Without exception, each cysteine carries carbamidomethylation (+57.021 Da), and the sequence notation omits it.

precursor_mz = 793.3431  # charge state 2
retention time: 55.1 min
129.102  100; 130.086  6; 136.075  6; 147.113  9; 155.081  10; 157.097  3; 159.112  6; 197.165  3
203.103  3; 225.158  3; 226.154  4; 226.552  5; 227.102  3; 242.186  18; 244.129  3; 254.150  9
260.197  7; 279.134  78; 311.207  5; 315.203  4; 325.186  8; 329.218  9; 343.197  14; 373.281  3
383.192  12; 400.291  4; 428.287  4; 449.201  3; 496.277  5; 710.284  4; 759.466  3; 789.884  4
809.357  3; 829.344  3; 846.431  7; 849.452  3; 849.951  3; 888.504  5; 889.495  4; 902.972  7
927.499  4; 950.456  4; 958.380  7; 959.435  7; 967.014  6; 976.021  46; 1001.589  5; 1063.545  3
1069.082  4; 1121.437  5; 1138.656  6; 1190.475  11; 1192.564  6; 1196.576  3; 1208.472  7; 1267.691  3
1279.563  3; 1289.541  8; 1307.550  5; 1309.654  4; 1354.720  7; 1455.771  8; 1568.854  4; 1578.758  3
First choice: TTYDPNHEYSVPY
Certainty: high
Lower-ranked matches: n/a
PTMs: none
Calculated mass: 1584.6733 Da
Mass error: -1.0 ppm
Share of listed intensity explained: 24%
Backbone bonds with an ion: 6 of 12
Protein match: Spermidine/putrescine-binding periplasmic protein (Ferpe_1698, H9UE12)
Position in protein: 117-129
Organism: Fervidobacterium pennivorans
Observed mass: 1584.672 Da
Peptide ends: one end was not made by the enzyme
Order taken from the database: Y3-H7, P12-Y13
Fragment matches: immonium Y (136.075), b2 (203.103), y2 (279.134), b7 (829.344), b8 (958.380), b9 (1121.437), b10-H2O (1190.475), b10 (1208.472), b11-H2O (1289.541), b11 (1307.550)

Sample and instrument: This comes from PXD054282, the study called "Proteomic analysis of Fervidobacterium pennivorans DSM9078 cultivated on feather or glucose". The biological source of the sample is Fervidobacterium pennivorans DSM 9078. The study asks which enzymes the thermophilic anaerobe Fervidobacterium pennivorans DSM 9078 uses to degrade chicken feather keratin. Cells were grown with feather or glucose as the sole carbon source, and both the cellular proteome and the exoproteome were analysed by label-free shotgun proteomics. Experimental condition: strain: DSM 9078; genome: CP003260. Digestion enzyme: trypsin. Which instrument? Orbitrap Exploris 480.